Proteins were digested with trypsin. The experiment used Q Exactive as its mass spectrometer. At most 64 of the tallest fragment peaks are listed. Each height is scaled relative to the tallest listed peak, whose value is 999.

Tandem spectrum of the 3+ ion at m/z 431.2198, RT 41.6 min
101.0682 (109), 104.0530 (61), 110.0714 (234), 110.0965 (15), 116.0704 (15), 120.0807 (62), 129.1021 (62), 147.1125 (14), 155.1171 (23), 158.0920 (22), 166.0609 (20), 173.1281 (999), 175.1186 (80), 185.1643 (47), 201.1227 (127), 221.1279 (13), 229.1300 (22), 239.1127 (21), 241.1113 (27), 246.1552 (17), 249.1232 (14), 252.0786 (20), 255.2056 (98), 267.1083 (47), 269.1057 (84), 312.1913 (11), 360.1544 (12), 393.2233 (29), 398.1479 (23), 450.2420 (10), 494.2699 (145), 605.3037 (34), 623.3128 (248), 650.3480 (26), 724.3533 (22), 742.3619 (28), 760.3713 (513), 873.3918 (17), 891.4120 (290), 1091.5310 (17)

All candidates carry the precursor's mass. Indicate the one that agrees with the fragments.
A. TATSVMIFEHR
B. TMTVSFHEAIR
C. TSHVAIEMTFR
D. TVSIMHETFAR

Chosen: D (TVSIMHETFAR). Tally of matched b and y ions: 1 for A, 1 for B, 1 for C and 9 for D.

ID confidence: 99%
Ion assignments:
175.1186  y1 +R
246.1552  y2 +A
393.2233  y3 +F
494.2699  y4 +T
623.3128  y5 +E
760.3713  y6 +H
891.4120  y7 +M
1091.5310  y9 +SI
201.1227  b2 +TV
158.0920  y1-NH3
229.1300  y2-NH3
605.3037  y5-H2O
742.3619  y6-H2O
173.1281  a2
221.1279  TF-CO internal
239.1127  HE-CO internal
241.1113  MH-CO internal
249.1232  TF internal
267.1083  HE internal
269.1057  MH internal
398.1479  MHE internal
104.0530  imm. M
110.0714  imm. H
120.0807  imm. F